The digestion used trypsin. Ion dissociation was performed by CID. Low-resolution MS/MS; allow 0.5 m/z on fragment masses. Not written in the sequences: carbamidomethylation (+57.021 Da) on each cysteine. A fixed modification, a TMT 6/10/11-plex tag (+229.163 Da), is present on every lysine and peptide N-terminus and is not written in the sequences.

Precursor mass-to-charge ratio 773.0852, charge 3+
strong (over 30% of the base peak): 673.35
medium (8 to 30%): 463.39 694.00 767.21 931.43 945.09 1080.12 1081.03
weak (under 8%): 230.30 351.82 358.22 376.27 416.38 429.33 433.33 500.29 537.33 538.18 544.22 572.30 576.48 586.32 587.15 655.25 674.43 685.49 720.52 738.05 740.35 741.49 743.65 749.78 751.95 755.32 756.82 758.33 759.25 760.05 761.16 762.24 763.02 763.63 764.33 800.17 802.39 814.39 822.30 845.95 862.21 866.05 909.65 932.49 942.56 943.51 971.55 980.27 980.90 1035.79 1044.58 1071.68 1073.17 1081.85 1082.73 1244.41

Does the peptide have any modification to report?
No, there is none to report.

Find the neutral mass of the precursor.
2316.234 Da, from (m/z − 1.00728) × 3.

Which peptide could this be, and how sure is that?
QAASSQEPSELEELRGK, 99%

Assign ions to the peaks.
694.00 (y10^2), 767.21 (parent-H2O^3), 463.39 (y10^3), 931.43 (b7), 945.09 (y15^2), 909.65 (y14^2), 376.27 (y1), 537.33 (y7^2), 351.82 (y4^2), 429.33 (b2), 500.29 (b3), 866.05 (y13^2), 433.33 (y2), 758.33 (y11^2), 942.56 (y6-H2O), 932.49 (b7 13C)

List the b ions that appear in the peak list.
b2, b3 and b7.